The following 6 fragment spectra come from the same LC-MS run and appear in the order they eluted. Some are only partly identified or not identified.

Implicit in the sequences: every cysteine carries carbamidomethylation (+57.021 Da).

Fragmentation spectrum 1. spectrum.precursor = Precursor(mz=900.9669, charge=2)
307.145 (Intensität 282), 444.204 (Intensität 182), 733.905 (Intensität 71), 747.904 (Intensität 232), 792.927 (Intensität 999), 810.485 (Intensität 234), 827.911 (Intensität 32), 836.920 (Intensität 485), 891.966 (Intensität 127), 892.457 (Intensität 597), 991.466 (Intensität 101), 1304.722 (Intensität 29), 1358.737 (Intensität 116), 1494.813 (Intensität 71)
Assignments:
y(2) +CK 307.145
y(3) +H 444.204
y(8) 991.466
y(13) 2+ 792.927
b(7) 810.485
b(13) 1494.813
b(13) 2+ 747.904
b(14) 2+ +C 827.911
precursor-H2O 2+ 891.966
precursor-NH3 2+ 892.457
Ranking:
1. SEPVKLRPHNQAHCK, probability 90%
Modified residues: only the fixed ones
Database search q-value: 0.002
Organism: Pseudomonas putida
Stretches of unproven order: S1-E2, P3-R7, P8-A12

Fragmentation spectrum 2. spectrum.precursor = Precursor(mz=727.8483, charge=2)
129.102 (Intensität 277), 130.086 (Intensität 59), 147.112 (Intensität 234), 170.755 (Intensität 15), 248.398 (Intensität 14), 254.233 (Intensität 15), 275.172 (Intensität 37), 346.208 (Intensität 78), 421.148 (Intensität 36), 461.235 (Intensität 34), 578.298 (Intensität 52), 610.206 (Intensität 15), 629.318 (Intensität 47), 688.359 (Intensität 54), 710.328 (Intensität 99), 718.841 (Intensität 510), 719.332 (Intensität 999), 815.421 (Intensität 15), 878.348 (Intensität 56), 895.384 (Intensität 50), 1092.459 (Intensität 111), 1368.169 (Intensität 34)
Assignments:
y(1) +K 147.112
y(2) +Q 275.172
y(3) +A 346.208
y(4) +D 461.235
y(7) +GAV 688.359
b(9) 895.384
y(1)-H2O 129.102
y(1)-NH3 130.086
b(4)-NH3 421.148
b(11)-NH3 1092.459
precursor-H2O 2+ 718.841
precursor-NH3 2+ 719.332
Ranking:
1. QGDHSEIGAVDAQK, probability 65%
2. QGDHSELGAVDAQK, probability 25%
Mass alone cannot separate the I and L versions.

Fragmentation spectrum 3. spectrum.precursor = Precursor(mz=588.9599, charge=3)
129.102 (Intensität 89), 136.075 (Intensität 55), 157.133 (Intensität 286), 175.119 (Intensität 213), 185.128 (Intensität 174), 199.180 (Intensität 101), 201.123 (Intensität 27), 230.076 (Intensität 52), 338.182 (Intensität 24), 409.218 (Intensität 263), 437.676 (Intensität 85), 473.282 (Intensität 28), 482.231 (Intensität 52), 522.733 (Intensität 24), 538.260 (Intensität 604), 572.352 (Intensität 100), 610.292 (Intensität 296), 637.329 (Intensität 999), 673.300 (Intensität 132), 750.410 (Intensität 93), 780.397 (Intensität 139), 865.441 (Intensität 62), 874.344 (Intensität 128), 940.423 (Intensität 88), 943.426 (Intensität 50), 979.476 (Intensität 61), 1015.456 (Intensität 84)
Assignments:
y(1) +R 175.119
y(2) +Y 338.182
y(3) +A 409.218
y(4) +E 538.260
y(5) +V 637.329
y(6) +I 750.410
y(7) +D 865.441
y(8) +N 979.476
b(2) +AL 185.128
b(6) 673.300
b(9) +IND 1015.456
a(2) 157.133
int. ND 230.076
Y immonium 136.075
Ranking:
1. ALETEEINDIVEAYR, probability 99%
Modified residues: none
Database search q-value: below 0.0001
Organism: Pseudomonas putida
Stretches of unproven order: A1-L2, E3-E6

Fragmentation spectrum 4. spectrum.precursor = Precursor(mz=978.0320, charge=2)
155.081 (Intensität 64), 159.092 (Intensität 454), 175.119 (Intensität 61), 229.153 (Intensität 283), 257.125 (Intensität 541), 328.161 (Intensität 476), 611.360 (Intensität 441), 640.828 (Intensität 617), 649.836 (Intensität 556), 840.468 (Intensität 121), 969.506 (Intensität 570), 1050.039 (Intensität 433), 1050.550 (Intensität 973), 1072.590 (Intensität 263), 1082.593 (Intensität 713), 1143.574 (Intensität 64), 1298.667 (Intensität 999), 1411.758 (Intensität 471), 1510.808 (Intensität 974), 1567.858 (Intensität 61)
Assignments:
b(6) 611.360
b(8) +TQ 840.468
b(9) +E 969.506
b(10) +I 1082.593
b(12) +SE 1298.667
b(12) 2+ 649.836
b(13) +I 1411.758
b(14) +V 1510.808
b(12)-H2O 2+ 640.828
int. GGAA 257.125
Ranking:
1. ARQAAITQEISEIVGGAAAV, probability 90%
Modified residues: none
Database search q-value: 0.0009
Organism: Pseudomonas putida
Stretches of unproven order: A1-I6, T7-Q8, S11-E12, G15-V20

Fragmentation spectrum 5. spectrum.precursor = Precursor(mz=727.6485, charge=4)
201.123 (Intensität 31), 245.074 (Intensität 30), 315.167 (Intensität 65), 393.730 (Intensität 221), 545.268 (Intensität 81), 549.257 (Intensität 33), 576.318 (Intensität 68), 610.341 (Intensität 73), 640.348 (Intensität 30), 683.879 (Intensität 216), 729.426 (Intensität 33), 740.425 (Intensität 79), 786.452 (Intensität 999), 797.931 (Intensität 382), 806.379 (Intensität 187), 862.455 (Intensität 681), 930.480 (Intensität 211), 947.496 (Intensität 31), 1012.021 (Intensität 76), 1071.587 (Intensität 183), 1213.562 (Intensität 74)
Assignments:
y(5) 576.318
y(7) +PL 786.452
y(7) 2+ 393.730
y(10) +GEV 1071.587
b(13) 2+ 610.341
b(14) 2+ +F 683.879
b(15) 2+ +L 740.425
b(16) 2+ +D 797.931
b(17) 2+ +E 862.455
b(19) 2+ +IG 947.496
b(20) 2+ +E 1012.021
int. DE 245.074
int. PLAMQV 640.348
Ranking:
1. KIGLAEAAHGGTLFLDEIGEVPLAMQVK, probability 90%
Modified residues: none
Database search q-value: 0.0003
Organism: Pseudomonas putida
Stretches of unproven order: K1-L13, P22-L23, A24-K28

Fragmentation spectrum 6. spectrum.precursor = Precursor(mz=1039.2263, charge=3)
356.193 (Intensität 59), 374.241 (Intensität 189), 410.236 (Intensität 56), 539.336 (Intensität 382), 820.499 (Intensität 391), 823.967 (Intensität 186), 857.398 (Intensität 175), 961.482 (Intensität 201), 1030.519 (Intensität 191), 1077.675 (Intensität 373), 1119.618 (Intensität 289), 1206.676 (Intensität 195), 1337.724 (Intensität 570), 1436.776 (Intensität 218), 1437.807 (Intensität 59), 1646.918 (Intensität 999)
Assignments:
y(4) 374.241
y(8) 820.499
y(12) 1206.676
y(13) +M 1337.724
y(14) +V 1436.776
y(16) +PI 1646.918
y(16) 2+ 823.967
b(4) 356.193
y(20)-NH3 2+ 1030.519
Ranking:
1. GGLQVGDVILSMNGQPIVMSADLPHLVGGLK, probability 60%

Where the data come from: In terms of species, the sample is from Pseudomonas putida KT2440. Protease used: trypsin. Analysis was carried out on LTQ Orbitrap XL.